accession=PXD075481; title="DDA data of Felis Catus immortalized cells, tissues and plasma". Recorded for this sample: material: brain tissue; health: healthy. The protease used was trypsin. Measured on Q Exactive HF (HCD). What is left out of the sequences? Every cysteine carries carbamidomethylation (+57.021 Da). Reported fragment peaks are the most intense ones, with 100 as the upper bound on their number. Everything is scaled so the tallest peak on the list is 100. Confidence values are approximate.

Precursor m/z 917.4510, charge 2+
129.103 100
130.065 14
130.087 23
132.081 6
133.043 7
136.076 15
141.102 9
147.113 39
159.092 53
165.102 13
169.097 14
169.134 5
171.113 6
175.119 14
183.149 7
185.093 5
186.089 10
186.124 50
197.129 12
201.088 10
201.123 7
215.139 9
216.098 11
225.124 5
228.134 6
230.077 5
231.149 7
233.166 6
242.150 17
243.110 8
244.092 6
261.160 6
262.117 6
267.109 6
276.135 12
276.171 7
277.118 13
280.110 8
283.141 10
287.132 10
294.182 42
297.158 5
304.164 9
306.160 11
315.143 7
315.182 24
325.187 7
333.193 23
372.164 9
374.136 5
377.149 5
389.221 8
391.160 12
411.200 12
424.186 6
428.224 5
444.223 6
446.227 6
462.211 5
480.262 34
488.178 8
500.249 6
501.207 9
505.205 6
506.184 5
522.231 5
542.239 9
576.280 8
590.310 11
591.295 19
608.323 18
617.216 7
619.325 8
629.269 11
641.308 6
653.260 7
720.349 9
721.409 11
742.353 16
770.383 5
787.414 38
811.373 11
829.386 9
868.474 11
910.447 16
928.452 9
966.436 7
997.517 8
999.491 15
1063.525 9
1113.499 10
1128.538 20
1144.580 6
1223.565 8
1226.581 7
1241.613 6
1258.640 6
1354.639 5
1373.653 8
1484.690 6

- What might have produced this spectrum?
  GKFQDNFEFIQWFK
Confidence: 0.99

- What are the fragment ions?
  y1-H2O at 129.103 | y1-NH3 at 130.087 | y1 at 147.113 | W immonium at 159.092 | b2-NH3 at 169.097 | b2 at 186.124 | y2-H2O at 276.171 | y2 at 294.182 | b3-H2O at 315.182 | b3 at 333.193 | int DNF at 377.149 | int FIQ at 389.221 | int FQD at 391.160 | int FEF at 424.186 | b4-NH3 at 444.223 | y3 at 480.262 | int FQDN at 505.205 | b5 at 576.280 | y4-H2O at 590.310 | y4-NH3 at 591.295 | y4 at 608.323 | y5 at 721.409 | y11-H2O++ at 742.353 | y6 at 868.474 | b8 at 966.436 | y7 at 997.517 | b9 at 1113.499 | y8 at 1144.580 | b10 at 1226.581 | y9-NH3 at 1241.613 | y9 at 1258.640 | b11 at 1354.639 | y10 at 1373.653 | y11-NH3 at 1484.690
Likely interfering peptide: AYHEQLSVAEITNACFEPANQMVK (3+), giving b4 at 501.207 | y5 at 619.325 | b5 at 629.269 | y7 at 787.414 | b7 at 829.386 | b8 at 928.452 | b9 at 999.491 | y9 at 1063.525 | b10 at 1128.538 | y10 at 1223.565